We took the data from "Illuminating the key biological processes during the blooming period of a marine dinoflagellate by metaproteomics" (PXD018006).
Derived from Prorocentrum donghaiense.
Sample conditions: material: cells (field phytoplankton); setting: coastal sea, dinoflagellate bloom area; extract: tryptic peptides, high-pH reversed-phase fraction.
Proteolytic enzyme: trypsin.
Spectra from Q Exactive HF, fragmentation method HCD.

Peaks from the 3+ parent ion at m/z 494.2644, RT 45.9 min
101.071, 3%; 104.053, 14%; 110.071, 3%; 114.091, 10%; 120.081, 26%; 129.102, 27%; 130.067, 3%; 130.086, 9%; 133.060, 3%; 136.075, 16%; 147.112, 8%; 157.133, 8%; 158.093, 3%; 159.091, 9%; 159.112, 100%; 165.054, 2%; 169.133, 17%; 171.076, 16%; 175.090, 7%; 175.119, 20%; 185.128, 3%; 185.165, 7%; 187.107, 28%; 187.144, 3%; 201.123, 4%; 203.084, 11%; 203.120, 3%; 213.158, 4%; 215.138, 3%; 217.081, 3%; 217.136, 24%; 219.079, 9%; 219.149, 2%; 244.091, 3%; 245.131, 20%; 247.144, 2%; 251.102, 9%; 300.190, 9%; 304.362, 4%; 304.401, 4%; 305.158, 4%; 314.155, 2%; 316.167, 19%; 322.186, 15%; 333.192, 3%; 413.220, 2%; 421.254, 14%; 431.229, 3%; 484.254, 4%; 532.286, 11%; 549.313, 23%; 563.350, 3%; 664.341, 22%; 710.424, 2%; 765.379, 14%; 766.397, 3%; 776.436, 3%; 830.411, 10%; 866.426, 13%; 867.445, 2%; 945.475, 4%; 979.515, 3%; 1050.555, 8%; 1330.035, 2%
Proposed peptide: SVIMALTTDQVFR
Posterior probability: 99%
Other contenders: none close
Mods: none; Calculated monoisotopic mass: 1479.7755 Da; Mass error: -2.8 ppm; Bond coverage: 11 of 12; From protein: ER membrane protein complex subunit 1 (PCOR1329_LOCUS22229, A0ABN9RN55); Location: 292-304; Precursor neutral mass: 1479.771 Da; Order not shown by the fragments: S1-V2
Marked peaks: 175.119 [y1], 322.186 [y2], 421.254 [y3], 549.313 [y4], 664.341 [y5], 765.379 [y6], 866.426 [y7], 979.515 [y8], 1050.555 [y9], 187.107 [b2], 300.190 [b3], 431.229 [b4], 158.093 [y1-NH3], 305.158 [y2-NH3], 532.286 [y4-NH3], 413.220 [b4-H2O], 484.254 [b5-H2O], 159.112 [a2], 157.133 [internal AL-CO], 175.090 [internal MA-CO], 185.128 [internal AL], 185.165 [internal VI-CO], 187.144 [internal LT-CO], 203.084 [internal MA], 213.158 [internal VI], 215.138 [internal LT], 217.081 [internal TD], 217.136 [internal IM-CO], 219.149 [internal VF-CO], 244.091 [internal DQ], 245.131 [internal IM], 247.144 [internal VF], 316.167 [internal IMA], 101.071 [imm(Q)], 104.053 [imm(M)], 120.081 [imm(F)]